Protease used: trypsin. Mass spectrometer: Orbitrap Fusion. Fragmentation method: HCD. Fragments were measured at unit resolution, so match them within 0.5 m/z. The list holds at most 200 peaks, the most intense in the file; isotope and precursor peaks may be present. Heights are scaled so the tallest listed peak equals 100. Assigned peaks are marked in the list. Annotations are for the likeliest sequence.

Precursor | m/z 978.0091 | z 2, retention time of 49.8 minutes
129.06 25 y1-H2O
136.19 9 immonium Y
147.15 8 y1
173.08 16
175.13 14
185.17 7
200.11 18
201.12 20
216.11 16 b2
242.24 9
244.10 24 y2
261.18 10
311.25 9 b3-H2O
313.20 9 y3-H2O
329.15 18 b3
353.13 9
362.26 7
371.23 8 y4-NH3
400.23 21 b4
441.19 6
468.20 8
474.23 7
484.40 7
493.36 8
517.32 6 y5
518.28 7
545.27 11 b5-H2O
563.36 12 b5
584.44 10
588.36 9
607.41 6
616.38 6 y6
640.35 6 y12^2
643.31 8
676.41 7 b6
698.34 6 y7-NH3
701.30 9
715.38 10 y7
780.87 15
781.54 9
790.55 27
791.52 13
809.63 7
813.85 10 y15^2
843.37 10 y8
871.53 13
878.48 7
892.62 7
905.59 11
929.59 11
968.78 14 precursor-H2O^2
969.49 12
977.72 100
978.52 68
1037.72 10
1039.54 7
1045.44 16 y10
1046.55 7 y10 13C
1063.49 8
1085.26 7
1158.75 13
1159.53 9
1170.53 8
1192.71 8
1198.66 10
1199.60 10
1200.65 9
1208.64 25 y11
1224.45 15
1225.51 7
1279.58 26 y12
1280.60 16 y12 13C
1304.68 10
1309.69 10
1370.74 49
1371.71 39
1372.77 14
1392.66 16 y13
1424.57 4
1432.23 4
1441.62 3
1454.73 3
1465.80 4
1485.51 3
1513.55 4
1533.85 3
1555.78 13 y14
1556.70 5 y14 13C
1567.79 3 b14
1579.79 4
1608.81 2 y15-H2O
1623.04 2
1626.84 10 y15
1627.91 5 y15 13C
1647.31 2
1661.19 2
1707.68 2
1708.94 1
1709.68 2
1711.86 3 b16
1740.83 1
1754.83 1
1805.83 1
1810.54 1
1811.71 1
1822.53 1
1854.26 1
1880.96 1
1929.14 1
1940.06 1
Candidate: NTLAYLAYSDKVVEGSPK (99%)
PTMs: none
Precursor mass error: -0.6 ppm
Backbone bonds with an ion: 14 of 17
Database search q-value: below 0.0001
Measured neutral mass: 1954.004 Da
Order taken from the database: N1-T2, S9-D10, G15-S16